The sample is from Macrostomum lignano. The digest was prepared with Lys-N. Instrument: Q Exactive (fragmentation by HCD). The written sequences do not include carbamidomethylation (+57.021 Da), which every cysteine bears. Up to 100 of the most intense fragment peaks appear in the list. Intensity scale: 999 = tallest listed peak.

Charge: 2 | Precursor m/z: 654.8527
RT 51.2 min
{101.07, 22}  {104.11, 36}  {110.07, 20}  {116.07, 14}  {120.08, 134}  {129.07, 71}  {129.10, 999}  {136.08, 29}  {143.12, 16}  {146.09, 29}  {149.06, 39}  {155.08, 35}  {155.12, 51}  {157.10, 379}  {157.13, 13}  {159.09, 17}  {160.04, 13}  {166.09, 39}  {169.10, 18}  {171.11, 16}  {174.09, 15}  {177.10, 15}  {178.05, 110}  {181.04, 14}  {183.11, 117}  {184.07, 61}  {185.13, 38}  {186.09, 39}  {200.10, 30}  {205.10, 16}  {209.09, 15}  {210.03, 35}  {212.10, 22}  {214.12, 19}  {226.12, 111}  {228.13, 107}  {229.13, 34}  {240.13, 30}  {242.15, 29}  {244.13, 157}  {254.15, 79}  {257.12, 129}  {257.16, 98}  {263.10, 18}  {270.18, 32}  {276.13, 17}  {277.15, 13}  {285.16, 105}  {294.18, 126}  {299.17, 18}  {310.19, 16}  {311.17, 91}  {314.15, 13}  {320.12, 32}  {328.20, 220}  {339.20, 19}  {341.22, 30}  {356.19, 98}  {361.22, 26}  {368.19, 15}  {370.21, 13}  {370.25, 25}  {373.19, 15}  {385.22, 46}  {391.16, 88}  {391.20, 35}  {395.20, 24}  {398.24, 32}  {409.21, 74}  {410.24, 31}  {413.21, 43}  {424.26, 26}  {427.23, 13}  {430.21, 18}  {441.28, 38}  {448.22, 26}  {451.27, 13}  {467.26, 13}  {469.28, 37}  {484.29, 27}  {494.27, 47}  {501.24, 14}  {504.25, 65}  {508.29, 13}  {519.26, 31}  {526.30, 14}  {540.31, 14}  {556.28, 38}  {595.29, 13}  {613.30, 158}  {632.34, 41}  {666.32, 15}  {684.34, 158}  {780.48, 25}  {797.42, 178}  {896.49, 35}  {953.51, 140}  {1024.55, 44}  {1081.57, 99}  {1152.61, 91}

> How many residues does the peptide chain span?
A total of 14 residues.

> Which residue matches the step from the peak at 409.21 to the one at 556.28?
A gap of 147.07 fits phenylalanine (F), residue mass 147.07.

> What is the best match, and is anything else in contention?
GVAGAGVLAGFDKF, secure, 99%

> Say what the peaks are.
129.10 = a2 | 157.10 = b2 | 328.20 = a5 | 797.42 = y7 | 684.34 = y6 | 613.30 = y5 | 244.13 = internal DK | 953.51 = y9 | 120.08 = Imm-F | 257.12 = internal AGAG | 294.18 = y2 | 228.13 = b3 | 285.16 = b4 | 1081.57 = y11 | 257.16 = a4 | 356.19 = b5 | 1152.61 = y12 | 391.16 = internal AGFD | 409.21 = y3 | 129.07 = internal AG | 494.27 = b7-H2O | 385.22 = a6 | 1024.55 = y10 | 413.21 = b6 | 166.09 = y1 | 186.09 = internal GAG | 556.28 = y4 | 185.13 = internal LA | 391.20 = y3-H2O | 896.49 = y8 | 320.12 = internal GFD | 270.18 = internal GVL | 200.10 = internal AGA | 341.22 = internal AGVL | 242.15 = internal LAG | 448.22 = internal GFDK | 395.20 = b6-H2O | 101.07 = internal AG-CO | 263.10 = internal FD | 299.17 = internal VAGA | 276.13 = internal AGF | 205.10 = internal GF | 143.12 = internal VA-CO | 171.11 = internal VA | 177.10 = internal GF-CO | 666.32 = y6-H2O | 157.13 = internal LA-CO | 277.15 = y2-NH3 | 595.29 = y5-H2O

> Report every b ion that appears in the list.
b2, b3, b4, b5 and b6.

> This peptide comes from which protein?
ADP/ATP translocase (BOX15_Mlig015634g1, A0A267FYQ0), residues 284 to 297.

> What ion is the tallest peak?
It is a2 at m/z 129.10: the first 2 residues (GV), charge 1+, minus CO.

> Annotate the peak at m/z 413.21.
For m/z 413.21, the assignment is b6: the first 6 residues (GVAGAG), charge 1+.